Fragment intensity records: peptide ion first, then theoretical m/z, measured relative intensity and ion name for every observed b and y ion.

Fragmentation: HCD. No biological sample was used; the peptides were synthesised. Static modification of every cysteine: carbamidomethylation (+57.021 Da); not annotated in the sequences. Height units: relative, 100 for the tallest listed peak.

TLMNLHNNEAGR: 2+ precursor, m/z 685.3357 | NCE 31
175.119 51 y1
215.139 55 b2
346.180 12 b3
399.186 12 y7^2+
546.263 15 y5
578.270 48 y10^2+
660.306 62 y6
797.365 100 y7
910.449 20 y8
1024.492 16 y9
1155.532 42 y10

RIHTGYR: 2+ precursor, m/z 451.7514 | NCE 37
175.119 100 y1
254.653 7 b4^2+
270.192 4 b2
283.164 18 b5^2+
317.159 26 y5^2+
338.182 3 y2
364.696 8 b6^2+
373.701 3 y6^2+
395.204 19 y3
407.251 16 b3
496.251 48 y4
508.299 3 b4
565.320 30 b5
633.310 85 y5
728.384 26 b6
746.394 52 y6

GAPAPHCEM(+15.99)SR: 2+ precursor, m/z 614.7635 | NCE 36
129.066 3 b2
175.119 5 y1
226.119 43 b3
262.151 4 y2
297.156 6 b4
409.186 3 y3
418.163 58 y6^2+
466.689 100 y7^2+
502.208 9 y8^2+
538.229 7 y4
550.734 16 y9^2+
698.260 33 y5
835.319 13 y6
932.371 42 y7
1003.408 6 y8
1100.461 5 y9

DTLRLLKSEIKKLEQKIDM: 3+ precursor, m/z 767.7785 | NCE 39
150.058 90 y1
217.082 51 b2
265.085 52 y2
330.166 9 b3
464.285 17 b8^2+
486.267 40 b4
506.264 35 y4
528.806 29 b9^2+
599.351 33 b5
634.323 12 y5
649.396 51 b11^2+
712.435 100 b6
713.443 46 b12^2+
769.985 30 b13^2+
834.506 26 b14^2+
840.530 67 b7
876.450 24 y7
898.536 46 b15^2+
927.562 16 b8
962.583 26 b16^2+
1004.544 23 y8
1056.605 67 b9
1169.689 30 b10

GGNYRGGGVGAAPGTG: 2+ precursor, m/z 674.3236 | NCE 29
177.087 7 y2
229.093 1 b3
234.108 3 y3
331.161 98 y4
402.198 10 y5
438.210 1 b10^2+
473.235 1 y6
473.728 3 b11^2+
509.247 2 b12^2+
530.257 1 y7
548.258 2 b5
557.773 1 b13^2+
586.284 1 b14^2+
605.279 1 b6
636.808 2 b15^2+
662.300 1 b7
719.322 1 b8
818.390 4 b9
875.412 2 b10
946.449 14 b11
956.491 1 y12
1017.486 100 b12
1119.554 1 y13
1171.560 2 b14

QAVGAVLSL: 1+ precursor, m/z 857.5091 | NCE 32
132.102 1 y1
200.103 35 b2
219.134 13 y2
299.171 100 b3
332.218 11 y3
356.193 22 b4
427.230 98 b5
431.286 3 y4
502.324 1 y5
526.298 56 b6
559.345 2 y6
639.382 17 b7
658.413 5 y7
726.414 7 b8

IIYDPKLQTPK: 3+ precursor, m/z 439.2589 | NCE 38
147.113 26 y1
227.175 18 b2
244.166 100 y2
345.213 35 y3
357.729 13 y6^2+
406.255 75 y7^2+
463.769 4 y8^2+
473.272 18 y4
586.356 94 y5
714.451 67 y6
811.504 48 y7
926.531 6 y8

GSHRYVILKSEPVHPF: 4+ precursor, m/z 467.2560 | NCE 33
145.061 4 b2
166.086 8 y1
219.614 5 b4^2+
263.139 100 y2
282.120 2 b3
298.663 10 y5^2+
301.146 9 b5^2+
350.680 22 b6^2+
352.210 1 b9^3+
381.221 2 b10^3+
400.198 11 y3
407.222 17 b7^2+
424.235 2 b11^3+
438.221 6 b4
456.586 4 b12^3+
463.764 9 b8^2+
470.748 2 y8^2+
527.290 2 y9^2+
527.811 3 b9^2+
528.968 1 y13^3+
535.295 1 b14^3+
571.327 5 b10^2+
574.654 2 y14^3+
583.832 1 y10^2+
596.319 18 y5
601.284 5 b5
633.366 1 y11^2+
635.849 5 b11^2+
684.375 3 b12^2+
700.353 14 b6
733.909 5 b13^2+
812.394 4 y7
813.437 17 b7
926.521 13 b8
940.489 2 y8
1054.616 3 b9
1270.690 1 b11